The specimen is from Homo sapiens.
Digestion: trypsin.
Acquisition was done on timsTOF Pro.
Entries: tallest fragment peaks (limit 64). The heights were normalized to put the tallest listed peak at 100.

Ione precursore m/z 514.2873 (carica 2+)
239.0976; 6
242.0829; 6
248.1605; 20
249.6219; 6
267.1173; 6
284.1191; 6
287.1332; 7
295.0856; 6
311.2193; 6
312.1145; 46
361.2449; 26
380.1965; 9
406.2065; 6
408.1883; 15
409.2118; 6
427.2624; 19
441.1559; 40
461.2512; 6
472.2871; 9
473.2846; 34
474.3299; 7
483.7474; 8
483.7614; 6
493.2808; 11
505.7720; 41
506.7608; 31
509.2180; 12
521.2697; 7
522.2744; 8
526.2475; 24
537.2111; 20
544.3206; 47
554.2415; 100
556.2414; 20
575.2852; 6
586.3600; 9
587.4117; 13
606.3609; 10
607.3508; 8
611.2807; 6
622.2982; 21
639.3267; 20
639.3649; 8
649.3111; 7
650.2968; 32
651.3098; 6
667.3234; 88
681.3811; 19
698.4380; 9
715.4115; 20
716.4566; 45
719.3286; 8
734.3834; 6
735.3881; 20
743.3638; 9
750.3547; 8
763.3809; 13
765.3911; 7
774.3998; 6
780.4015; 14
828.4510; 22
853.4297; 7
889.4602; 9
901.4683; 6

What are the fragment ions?
248.1605 = y2, 284.1191 = a2, 312.1145 = b2, 361.2449 = y3, 380.1965 = int(HEL), 427.2624 = y7++, 441.1559 = b3, 474.3299 = y4, 493.2808 = int(HELI), 505.7720 = parent-NH3++, 526.2475 = a4, 554.2415 = b4, 587.4117 = y5, 639.3267 = a5, 649.3111 = b5-H2O, 667.3234 = b5, 698.4380 = y6-H2O, 716.4566 = y6, 780.4015 = b6

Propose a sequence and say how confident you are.
#1 C(pam)HELIITK (secure, 99%)

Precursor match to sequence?
The calculated m/z comes out at 514.2839, for an error of +6.7 ppm.

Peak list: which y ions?
y2, y3, y4, y5, y6 and y7.

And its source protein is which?
Protein kinase C epsilon type (PRKCE, Q02156), residues 212 to 219.